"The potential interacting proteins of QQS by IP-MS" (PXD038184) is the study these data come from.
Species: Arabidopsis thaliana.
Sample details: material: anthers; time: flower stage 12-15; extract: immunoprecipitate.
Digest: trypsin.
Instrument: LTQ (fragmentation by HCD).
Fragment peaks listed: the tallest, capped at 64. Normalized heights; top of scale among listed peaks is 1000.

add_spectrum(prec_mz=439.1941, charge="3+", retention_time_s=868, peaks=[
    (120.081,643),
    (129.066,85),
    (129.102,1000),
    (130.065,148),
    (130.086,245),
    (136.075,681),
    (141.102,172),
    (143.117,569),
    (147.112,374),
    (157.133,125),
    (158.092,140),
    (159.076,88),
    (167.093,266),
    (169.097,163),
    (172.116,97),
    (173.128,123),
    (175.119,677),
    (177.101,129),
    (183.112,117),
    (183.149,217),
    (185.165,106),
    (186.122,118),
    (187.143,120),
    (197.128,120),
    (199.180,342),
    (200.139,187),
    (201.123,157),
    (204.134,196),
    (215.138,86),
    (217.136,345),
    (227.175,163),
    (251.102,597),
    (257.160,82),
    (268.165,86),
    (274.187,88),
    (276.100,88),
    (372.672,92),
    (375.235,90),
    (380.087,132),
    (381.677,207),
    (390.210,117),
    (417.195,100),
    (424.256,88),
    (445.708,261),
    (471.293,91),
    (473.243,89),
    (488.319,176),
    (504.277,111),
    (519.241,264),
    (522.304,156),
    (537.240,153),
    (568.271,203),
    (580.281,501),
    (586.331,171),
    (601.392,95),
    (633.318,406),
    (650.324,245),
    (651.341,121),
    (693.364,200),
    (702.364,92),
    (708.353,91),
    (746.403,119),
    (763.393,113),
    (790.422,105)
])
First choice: DYFGAH(cam)TYER
Estimated confidence: 90%
PTMs: carbamidomethylation on H6
Elemental formula: C59H78N16O19
Mass error: -1.9 ppm
Intensity explained: 29%
Backbone bonds with an ion: 6 of 9
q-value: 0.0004
Neutral mass: 1314.560 Da
Stretches of unproven order: D1-Y2, T7-E9
Labelled peaks:
ion	m/z
immonium Y	136.08
y1	175.12
immonium F	120.08
a2	251.10
y8++	519.24
y7++	445.71
y5++	381.68
y4	568.27
y1-NH3	158.09
y6++	417.20
y5-H2O++	372.67